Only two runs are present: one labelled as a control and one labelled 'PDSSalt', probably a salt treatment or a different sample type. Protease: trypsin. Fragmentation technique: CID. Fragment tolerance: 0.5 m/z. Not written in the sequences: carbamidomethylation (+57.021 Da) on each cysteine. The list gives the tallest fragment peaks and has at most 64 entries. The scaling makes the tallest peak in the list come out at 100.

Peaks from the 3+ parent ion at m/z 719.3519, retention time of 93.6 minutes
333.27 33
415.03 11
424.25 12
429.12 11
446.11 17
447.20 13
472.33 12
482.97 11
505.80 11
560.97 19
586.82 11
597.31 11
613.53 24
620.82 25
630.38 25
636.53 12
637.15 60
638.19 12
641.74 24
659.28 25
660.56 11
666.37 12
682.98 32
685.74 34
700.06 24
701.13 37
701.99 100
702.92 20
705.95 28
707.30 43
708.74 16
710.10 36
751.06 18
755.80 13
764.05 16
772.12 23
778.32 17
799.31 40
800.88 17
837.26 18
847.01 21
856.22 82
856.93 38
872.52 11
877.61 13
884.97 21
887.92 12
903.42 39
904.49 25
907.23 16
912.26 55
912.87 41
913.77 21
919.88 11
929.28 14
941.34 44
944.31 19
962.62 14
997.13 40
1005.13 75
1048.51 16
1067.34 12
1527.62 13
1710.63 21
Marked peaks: 333.27 = y3 +GKE, 446.11 = y4 +L, 630.38 = y6 +AL, 778.32 = y14++, 929.28 = y17++ +DTS, 659.28 = b8, 707.30 = b14++, 764.05 = b15++ +L, 799.31 = b16++ +A, 1710.63 = b17 +L, 856.22 = b17++, 912.26 = b18++ +L, 941.34 = b19++ +G, 1005.13 = b20++ +K, 682.98 = y12-H2O++, 1048.51 = b11-H2O, 641.74 = b13-H2O++, 847.01 = b17-H2O++, 903.42 = b18-H2O++, 429.12 = y8++ or y4-NH3
Peptide candidates: {"AVAGDTSGDYESM(+15.99)LLALLGKE": "90%"}
PTMs: oxidation on M13 | Precursor mass error: -0.7 ppm | Cleavages seen: 10 of 20 | Neutral mass: 2155.034 Da | Stretches of unproven order: A1-G4, D5-S7, D9-L14